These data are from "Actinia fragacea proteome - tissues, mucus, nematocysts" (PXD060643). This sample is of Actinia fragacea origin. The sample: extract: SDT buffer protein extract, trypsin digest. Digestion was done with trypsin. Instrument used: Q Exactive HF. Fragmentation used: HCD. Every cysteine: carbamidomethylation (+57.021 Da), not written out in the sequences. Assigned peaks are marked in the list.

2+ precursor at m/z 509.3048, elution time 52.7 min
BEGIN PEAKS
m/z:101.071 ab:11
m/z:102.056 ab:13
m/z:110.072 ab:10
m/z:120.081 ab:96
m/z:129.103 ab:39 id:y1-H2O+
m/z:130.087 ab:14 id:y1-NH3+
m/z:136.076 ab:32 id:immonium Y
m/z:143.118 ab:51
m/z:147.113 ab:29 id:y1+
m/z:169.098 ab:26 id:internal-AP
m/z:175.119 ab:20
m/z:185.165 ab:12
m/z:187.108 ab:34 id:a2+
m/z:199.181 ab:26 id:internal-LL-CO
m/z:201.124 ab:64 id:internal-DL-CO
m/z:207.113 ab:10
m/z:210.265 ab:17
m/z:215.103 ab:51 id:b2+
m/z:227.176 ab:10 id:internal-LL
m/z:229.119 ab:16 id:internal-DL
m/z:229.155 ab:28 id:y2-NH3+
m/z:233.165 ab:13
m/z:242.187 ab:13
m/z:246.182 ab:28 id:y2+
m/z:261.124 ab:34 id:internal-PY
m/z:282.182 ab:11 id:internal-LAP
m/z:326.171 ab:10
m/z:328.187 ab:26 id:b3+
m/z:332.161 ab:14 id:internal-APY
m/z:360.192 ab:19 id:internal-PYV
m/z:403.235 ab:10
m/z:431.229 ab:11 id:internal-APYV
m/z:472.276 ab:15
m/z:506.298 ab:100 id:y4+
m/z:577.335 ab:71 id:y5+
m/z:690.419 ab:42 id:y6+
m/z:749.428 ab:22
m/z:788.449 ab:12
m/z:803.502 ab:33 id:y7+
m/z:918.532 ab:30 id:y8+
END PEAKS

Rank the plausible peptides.
VDLLAPYVK
Conf.: high, 99%
Runners-up: none found

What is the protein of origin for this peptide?
ATP synthase subunit beta (LOC116305101, A0A6P8IV21, Actinia tenebrosa), residues 218 to 226.

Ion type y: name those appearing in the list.
y1, y2, y4, y5, y6, y7 and y8.